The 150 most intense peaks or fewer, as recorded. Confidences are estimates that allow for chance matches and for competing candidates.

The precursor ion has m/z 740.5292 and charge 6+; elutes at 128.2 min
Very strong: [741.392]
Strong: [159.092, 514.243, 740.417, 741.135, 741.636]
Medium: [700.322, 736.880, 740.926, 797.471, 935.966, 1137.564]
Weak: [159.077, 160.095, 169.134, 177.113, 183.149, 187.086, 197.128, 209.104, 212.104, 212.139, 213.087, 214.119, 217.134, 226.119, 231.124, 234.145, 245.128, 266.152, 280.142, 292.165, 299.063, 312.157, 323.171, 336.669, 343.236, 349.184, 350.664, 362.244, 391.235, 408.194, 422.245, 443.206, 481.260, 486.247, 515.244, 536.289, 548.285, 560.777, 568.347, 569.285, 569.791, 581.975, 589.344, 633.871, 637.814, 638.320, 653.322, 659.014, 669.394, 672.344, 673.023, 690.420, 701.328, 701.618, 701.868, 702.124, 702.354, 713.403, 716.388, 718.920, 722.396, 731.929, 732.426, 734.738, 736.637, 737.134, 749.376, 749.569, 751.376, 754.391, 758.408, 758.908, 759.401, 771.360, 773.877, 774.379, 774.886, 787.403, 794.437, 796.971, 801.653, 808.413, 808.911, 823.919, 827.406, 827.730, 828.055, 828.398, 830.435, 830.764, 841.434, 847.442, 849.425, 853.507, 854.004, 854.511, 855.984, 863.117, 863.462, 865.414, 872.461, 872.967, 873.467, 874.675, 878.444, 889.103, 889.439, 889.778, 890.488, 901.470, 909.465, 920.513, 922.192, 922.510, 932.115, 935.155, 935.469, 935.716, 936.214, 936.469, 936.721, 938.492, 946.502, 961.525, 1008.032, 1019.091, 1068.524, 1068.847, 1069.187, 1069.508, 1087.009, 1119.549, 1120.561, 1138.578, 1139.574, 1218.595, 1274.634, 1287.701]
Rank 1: HAAYAWPFYKPVDVEALGLHDYC(triox)DIIKHPMDMSTIKSK, 0.35; alternatively other, 0.65
Fragment ions: 159.092 [imm. W] | 160.095 [imm. W 13C] | 209.104 [b2] | 234.145 [y2] | 280.142 [b3] | 312.157 [internal PVD] | 343.236 [internal TIK] | 350.664 [b6++] | 362.244 [y3] | 408.194 [internal PFY] | 443.206 [b4] | 486.247 [a5] | 514.243 [b5] | 515.244 [b5 13C] | 536.289 [internal PFYK] | 560.777 [y10-NH3++] | 569.285 [y10++] | 569.791 [y10++ 13C] | 581.975 [y15+++] | 637.814 [y11++] | 638.320 [y11++ 13C] | 700.322 [b6] | 701.328 [b6 13C] | 701.868 [y12++] | 758.408 [y13++] | 758.908 [y13++ 13C] | 773.877 [b13++] | 774.379 [b13++ 13C] | 774.886 [b13++ 13C2] | 794.437 [y7] | 827.406 [y21+++] | 863.462 [y15-H2O++] | 872.461 [y15++] | 872.967 [y15++ 13C] | 873.467 [y15++ 13C2] | 909.465 [y8] | 1068.524 [y28+++] | 1087.009 [y18++] | 1119.549 [y10-H2O] | 1120.561 [y10-H2O 13C] | 1137.564 [y10] | 1218.595 [b10-NH3] | 1274.634 [y11]

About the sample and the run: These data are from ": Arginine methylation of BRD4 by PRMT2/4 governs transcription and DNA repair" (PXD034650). Sample from Homo sapiens. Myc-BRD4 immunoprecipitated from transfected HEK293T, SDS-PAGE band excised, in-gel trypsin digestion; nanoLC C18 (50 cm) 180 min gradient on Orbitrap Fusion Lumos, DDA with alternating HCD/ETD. The sample: strain: HEK293T; material: Myc-BRD4 immunoprecipitate gel band; genotype: overexpression of Myc-BRD4. The protease used was trypsin. Which instrument and fragmentation? Orbitrap Fusion Lumos and HCD.